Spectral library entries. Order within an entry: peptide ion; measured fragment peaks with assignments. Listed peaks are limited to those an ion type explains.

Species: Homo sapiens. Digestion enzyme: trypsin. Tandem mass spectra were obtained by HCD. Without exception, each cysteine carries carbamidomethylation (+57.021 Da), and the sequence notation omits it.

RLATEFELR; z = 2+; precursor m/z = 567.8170
84.0451|18 <immonium E-18>
86.0972|100 <immonium L/I>
102.0557|25 <immonium E>
112.0875|12 <immonium R-17>
120.0813|43 <immonium F>
157.1093|11 <y1-18>
158.0930|13 <y1-17>
175.1195|56 <y1>
271.1763|11 <y2-17>
288.2037|84 <y2>
559.3059|55 <prec-17^2>
564.3147|9 <y4>
571.3232|14 <b5>
718.3899|10 <b6>
819.4354|23 <a7>
847.4333|52 <b7>
865.4476|10 <y7>
978.5284|13 <y8>
Confidence in the match: 99%

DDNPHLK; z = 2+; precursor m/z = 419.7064
70.0660|53 <immonium P>
84.0816|57 <immonium K-17>
86.0973|61 <immonium L/I>
87.0561|62 <immonium N>
88.0401|100 <a1>
110.0720|44 <immonium H>
129.1029|47 <y1-18>
130.0870|34 <y1-17>
147.1133|55 <y1>
203.0669|50 <a2>
223.1568|11 <int HL-28>
230.0786|10 <int DN>
231.0620|47 <b2>
235.1197|58 <int PH>
247.6584|17 <y4^2>
251.1509|25 <int HL>
260.1974|30 <y2>
304.6800|11 <y5^2>
348.2056|15 <int PHL>
397.2574|34 <y3>
494.3098|69 <y4>
608.3535|12 <y5>
Confidence in the match: 99%

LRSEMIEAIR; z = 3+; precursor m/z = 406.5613
86.0972|100 <immonium L/I>
102.0556|15 <immonium E>
104.0536|15 <immonium M>
112.0875|4 <immonium R-17>
157.1339|9 <int AI-28>
158.0935|4 <y1-17>
175.1194|33 <y1>
185.1298|5 <int AI>
201.0886|4 <int EA>
253.1664|3 <b2-17>
288.2039|8 <y2>
301.1875|4 <y5^2>
359.2412|23 <y3>
458.2742|5 <a4>
470.2732|9 <y4-18>
486.2684|36 <b4>
488.2841|47 <y4>
589.3151|9 <a5>
601.3694|10 <y5>
617.3090|40 <b5>
702.4031|4 <a6>
730.3962|6 <b6>
Confidence in the match: 99%

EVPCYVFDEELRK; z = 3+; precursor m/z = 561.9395
120.0813|60 <immonium F>
129.1025|17 <y1-18>
130.0865|8 <y1-17>
136.0761|23 <immonium Y>
147.1132|13 <y1>
201.1238|100 <a2>
211.1077|10 <b2-18>
229.1183|14 <b2>
230.0964|28 <int PC-28>
258.0912|56 <int PC>
296.1074|17 <int CY-28>
324.1035|12 <int CY>
328.6901|14 <y5-18^2>
416.2990|15 <y3>
421.1541|42 <int PCY>
485.9036|30 <y11^3>
520.2236|28 <int VPCY>
545.3430|17 <y4>
599.8112|9 <y9^2>
674.3840|28 <y5>
679.8236|17 <y10^2>
728.3535|23 <y11^2>
782.3159|9 <int PCYVFD>
789.4111|29 <y6>
936.4809|47 <y7>
1035.5474|26 <y8>
1198.6152|29 <y9>
1358.6506|9 <y10>
Confidence in the match: 99%